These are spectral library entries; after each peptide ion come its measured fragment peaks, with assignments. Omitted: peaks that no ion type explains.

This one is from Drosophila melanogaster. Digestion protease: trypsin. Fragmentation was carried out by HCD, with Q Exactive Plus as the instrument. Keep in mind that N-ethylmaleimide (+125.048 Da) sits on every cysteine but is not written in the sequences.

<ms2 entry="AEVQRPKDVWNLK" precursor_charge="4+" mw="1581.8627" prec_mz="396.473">
<peak_list>
  <ion mz="129.102" height="100" assignment="y1-H2O"/>
  <ion mz="130.087" height="48" assignment="y1-NH3"/>
  <ion mz="147.113" height="68" assignment="y1"/>
  <ion mz="159.092" height="27" assignment="Imm-W"/>
  <ion mz="173.092" height="77" assignment="a2"/>
  <ion mz="201.087" height="37" assignment="b2"/>
  <ion mz="260.197" height="20" assignment="y2"/>
  <ion mz="374.240" height="20" assignment="y3"/>
  <ion mz="461.602" height="56" assignment="y11+++"/>
  <ion mz="560.318" height="18" assignment="y4"/>
  <ion mz="578.334" height="24" assignment="y9++"/>
  <ion mz="642.364" height="52" assignment="y10++"/>
</peak_list>
</ms2>
P(correct): 0.99

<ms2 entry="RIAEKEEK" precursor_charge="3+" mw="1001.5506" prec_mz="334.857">
<peak_list>
  <ion mz="84.045" height="23" assignment="Imm-E-H2O"/>
  <ion mz="84.081" height="100" assignment="Imm-K-NH3"/>
  <ion mz="86.097" height="76" assignment="Imm-L/I"/>
  <ion mz="102.056" height="33" assignment="Imm-E"/>
  <ion mz="112.087" height="10" assignment="Imm-R-NH3"/>
  <ion mz="129.102" height="96" assignment="y1-H2O"/>
  <ion mz="130.087" height="29" assignment="y1-NH3"/>
  <ion mz="147.113" height="23" assignment="y1"/>
  <ion mz="258.145" height="11" assignment="y2-H2O"/>
  <ion mz="270.193" height="15" assignment="b2"/>
  <ion mz="328.853" height="21" assignment="precursor-H2O+++"/>
  <ion mz="329.182" height="61" assignment="precursor-NH3+++"/>
  <ion mz="341.230" height="19" assignment="b3"/>
  <ion mz="364.209" height="11" assignment="b6++"/>
  <ion mz="470.272" height="14" assignment="b4"/>
</peak_list>
</ms2>
P(correct): 0.99

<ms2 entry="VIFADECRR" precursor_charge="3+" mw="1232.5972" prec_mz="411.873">
<peak_list>
  <ion mz="86.097" height="48" assignment="Imm-L/I"/>
  <ion mz="102.055" height="2" assignment="Imm-E"/>
  <ion mz="112.087" height="3" assignment="Imm-R-NH3"/>
  <ion mz="120.081" height="26" assignment="Imm-F"/>
  <ion mz="158.093" height="2" assignment="y1-NH3"/>
  <ion mz="175.119" height="8" assignment="y1"/>
  <ion mz="185.165" height="32" assignment="a2"/>
  <ion mz="191.118" height="5" assignment="int FA-CO"/>
  <ion mz="213.160" height="7" assignment="b2"/>
  <ion mz="219.113" height="4" assignment="int FA"/>
  <ion mz="280.142" height="4" assignment="y3++"/>
  <ion mz="344.663" height="11" assignment="y4++"/>
  <ion mz="402.177" height="3" assignment="y5++"/>
  <ion mz="437.696" height="10" assignment="y6++"/>
  <ion mz="502.717" height="3" assignment="y7-NH3++"/>
  <ion mz="511.230" height="100" assignment="y7++"/>
  <ion mz="567.772" height="23" assignment="y8++"/>
  <ion mz="786.320" height="4" assignment="y5-NH3"/>
  <ion mz="857.353" height="4" assignment="y6-NH3"/>
</peak_list>
</ms2>
P(correct): 0.99

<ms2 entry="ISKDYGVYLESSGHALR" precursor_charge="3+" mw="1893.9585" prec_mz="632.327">
<peak_list>
  <ion mz="136.076" height="91" assignment="Imm-Y"/>
  <ion mz="173.129" height="17" assignment="a2"/>
  <ion mz="175.119" height="42" assignment="y1"/>
  <ion mz="201.123" height="23" assignment="b2"/>
  <ion mz="216.134" height="27" assignment="int SK"/>
  <ion mz="248.653" height="13" assignment="y4++"/>
  <ion mz="336.119" height="22" assignment="int DYG"/>
  <ion mz="359.241" height="18" assignment="y3"/>
  <ion mz="364.196" height="27" assignment="y7++"/>
  <ion mz="435.187" height="17" assignment="int DYGV"/>
  <ion mz="496.299" height="14" assignment="y4"/>
  <ion mz="553.320" height="37" assignment="y5"/>
  <ion mz="565.622" height="41" assignment="y15+++"/>
  <ion mz="566.791" height="20" assignment="y10++"/>
  <ion mz="594.633" height="35" assignment="y16+++"/>
  <ion mz="626.321" height="15" assignment="precursor-H2O+++"/>
  <ion mz="640.352" height="34" assignment="y6"/>
  <ion mz="644.836" height="18" assignment="y12++"/>
  <ion mz="726.367" height="23" assignment="y13++"/>
  <ion mz="727.385" height="100" assignment="y7"/>
  <ion mz="763.396" height="39" assignment="b7"/>
  <ion mz="783.879" height="27" assignment="y14++"/>
  <ion mz="838.419" height="13" assignment="y8-H2O"/>
  <ion mz="847.929" height="22" assignment="y15++"/>
  <ion mz="856.427" height="94" assignment="y8"/>
  <ion mz="891.444" height="36" assignment="y16++"/>
  <ion mz="926.460" height="29" assignment="b8"/>
  <ion mz="969.511" height="42" assignment="y9"/>
  <ion mz="1132.577" height="38" assignment="y10"/>
</peak_list>
</ms2>
P(correct): 0.99